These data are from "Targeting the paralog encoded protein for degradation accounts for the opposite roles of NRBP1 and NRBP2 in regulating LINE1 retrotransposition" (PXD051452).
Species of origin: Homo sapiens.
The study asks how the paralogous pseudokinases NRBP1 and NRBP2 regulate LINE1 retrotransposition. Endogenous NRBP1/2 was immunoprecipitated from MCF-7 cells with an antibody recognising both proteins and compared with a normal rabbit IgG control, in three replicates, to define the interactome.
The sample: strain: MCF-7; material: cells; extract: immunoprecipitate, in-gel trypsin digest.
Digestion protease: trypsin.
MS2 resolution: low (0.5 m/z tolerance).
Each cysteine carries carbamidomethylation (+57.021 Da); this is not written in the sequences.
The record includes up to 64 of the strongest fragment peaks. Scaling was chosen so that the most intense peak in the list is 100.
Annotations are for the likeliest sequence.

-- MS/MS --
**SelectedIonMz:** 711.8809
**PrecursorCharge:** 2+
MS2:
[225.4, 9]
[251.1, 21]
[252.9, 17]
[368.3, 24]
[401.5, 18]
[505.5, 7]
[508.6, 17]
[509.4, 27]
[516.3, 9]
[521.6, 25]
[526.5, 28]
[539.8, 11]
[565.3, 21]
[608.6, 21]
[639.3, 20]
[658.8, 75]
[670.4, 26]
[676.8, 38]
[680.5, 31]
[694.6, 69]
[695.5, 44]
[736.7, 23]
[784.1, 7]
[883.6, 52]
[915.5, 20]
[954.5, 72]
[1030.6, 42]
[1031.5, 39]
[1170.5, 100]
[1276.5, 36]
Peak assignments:
y(4)	508.6
y(6)	736.7
y(7)	883.6
y(8)	954.5
y(10)	1170.5
b(2)	252.9
b(3)	368.3
b(8)	915.5
b(9)	1030.6
b(11)	1276.5
a(2)	225.4
Best hit: [+26.0157]-LLDTAFDLDVFK
Reliability: moderate, 80%
Next best: none found